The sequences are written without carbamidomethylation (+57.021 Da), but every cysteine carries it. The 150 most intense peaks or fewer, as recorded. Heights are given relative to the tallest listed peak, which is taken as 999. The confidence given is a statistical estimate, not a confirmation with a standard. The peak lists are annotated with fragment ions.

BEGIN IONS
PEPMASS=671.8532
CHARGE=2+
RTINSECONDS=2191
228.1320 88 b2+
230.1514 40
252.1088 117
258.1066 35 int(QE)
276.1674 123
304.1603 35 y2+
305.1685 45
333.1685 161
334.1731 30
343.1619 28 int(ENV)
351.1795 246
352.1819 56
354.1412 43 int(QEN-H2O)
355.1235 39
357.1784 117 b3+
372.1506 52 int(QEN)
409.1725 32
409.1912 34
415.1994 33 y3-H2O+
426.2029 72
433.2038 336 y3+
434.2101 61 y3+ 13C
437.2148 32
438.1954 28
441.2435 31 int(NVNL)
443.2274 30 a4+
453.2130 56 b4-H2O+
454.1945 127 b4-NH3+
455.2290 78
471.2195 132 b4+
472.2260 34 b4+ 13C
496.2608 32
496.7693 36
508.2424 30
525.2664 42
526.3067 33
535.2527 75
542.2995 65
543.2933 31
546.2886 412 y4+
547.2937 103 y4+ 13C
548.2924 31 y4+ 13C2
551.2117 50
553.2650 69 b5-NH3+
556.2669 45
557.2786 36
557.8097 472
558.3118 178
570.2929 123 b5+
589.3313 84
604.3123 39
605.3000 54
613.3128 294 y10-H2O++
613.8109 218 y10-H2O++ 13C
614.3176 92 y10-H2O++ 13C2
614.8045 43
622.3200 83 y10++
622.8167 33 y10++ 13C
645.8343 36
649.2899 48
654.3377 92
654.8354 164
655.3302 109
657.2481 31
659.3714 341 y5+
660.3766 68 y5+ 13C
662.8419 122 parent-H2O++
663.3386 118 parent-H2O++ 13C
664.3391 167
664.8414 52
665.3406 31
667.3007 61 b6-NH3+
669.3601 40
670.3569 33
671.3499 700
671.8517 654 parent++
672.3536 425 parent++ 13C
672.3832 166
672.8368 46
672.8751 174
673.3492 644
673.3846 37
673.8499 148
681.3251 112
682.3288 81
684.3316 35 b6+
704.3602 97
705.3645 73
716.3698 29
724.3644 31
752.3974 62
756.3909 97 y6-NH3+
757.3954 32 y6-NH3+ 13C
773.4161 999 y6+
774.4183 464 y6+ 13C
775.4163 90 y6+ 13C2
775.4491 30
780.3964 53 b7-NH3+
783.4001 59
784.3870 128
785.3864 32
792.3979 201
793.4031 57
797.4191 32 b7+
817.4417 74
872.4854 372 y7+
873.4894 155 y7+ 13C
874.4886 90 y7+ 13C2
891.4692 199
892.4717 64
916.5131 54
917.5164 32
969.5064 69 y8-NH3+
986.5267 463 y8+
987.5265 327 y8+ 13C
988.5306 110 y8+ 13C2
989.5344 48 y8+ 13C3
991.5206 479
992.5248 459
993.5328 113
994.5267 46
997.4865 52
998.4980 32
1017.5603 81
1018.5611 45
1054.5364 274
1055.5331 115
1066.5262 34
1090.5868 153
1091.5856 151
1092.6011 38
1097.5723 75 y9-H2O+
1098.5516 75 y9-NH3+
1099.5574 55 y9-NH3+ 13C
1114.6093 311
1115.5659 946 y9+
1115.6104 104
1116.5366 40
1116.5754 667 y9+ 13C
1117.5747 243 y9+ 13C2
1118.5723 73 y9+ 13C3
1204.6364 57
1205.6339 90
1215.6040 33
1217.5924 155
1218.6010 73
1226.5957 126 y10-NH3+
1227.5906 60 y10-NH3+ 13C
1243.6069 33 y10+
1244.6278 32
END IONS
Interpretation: VQENVNLIEER, 99%
Modifications: none | Calculated mass: 1341.6888 Da | Mass error: +2.2 ppm | Intensity explained: 52% | Bonds covered: 9 of 10 | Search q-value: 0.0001 | Measured neutral mass: 1341.692 Da | Order not fixed by the main ion series: E10-R11
Likely interfering peptide: HNVPGLYGIDTR, 2+, precursor 671.35. Ions: 252.11 -> b2+, 276.17 -> y2+, 351.18 -> b3+, 724.36 -> y6+, 991.52 -> y9+, 1066.53 -> b10+, 1090.59 -> y10+, 1204.64 -> y11+

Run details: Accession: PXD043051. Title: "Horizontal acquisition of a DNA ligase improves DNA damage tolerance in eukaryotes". Organism(s): Adineta vaga. The sample: material: whole animal soluble protein extract. The protease here was trypsin. Mass spectrometer used: timsTOF Pro.